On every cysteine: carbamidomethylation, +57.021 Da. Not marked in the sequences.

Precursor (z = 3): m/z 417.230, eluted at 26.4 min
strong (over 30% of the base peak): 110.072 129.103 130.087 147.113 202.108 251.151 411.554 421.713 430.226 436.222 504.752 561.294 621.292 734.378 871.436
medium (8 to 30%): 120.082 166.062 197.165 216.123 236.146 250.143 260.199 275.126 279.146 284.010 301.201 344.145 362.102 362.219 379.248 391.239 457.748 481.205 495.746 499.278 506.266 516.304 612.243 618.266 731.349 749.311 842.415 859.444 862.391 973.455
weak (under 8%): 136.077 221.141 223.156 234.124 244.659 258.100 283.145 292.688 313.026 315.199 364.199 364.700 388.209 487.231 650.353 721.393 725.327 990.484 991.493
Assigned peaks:
m/z 147.113: y1 +K
m/z 260.199: y2 +L
m/z 391.239: y3 +M
m/z 506.266: y4 +D
m/z 621.292: y5 +D
m/z 734.378: y6 +L
m/z 871.436: y7 +H
m/z 436.222: y7 2+
m/z 504.752: y8 2+ +H
m/z 561.294: y9 2+ +I
m/z 379.248: b3 +KIH
m/z 516.304: b4 +H
m/z 315.199: b5 2+ +L
m/z 859.444: b7 +DD
m/z 430.226: b7 2+
m/z 990.484: b8 +M
m/z 495.746: b8 2+
m/z 129.103: y1-H2O
m/z 130.087: y1-NH3
m/z 362.219: b3-NH3
m/z 499.278: b4-NH3
m/z 250.143: b4-NH3 2+
m/z 364.199: b6-NH3 2+
m/z 842.415: b7-NH3
m/z 421.713: b7-NH3 2+
m/z 973.455: b8-NH3
m/z 487.231: b8-NH3 2+
m/z 411.554: precursor-NH3 3+
m/z 223.156: internal IH-CO
m/z 251.151: internal IH
m/z 275.126: internal HH
m/z 344.145: internal LDD
m/z 362.102: internal DDM
m/z 388.209: internal IHH
m/z 481.205: internal HLDD
m/z 110.072: immonium H
m/z 991.493: b8 13C
Best match: KIHHLDDMLK
Confidence: firm
Competing matches: none in contention
Matched intensity: 77%
Neutral mass: 1248.668 Da

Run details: This sample is of Homo sapiens origin. These are HCD spectra.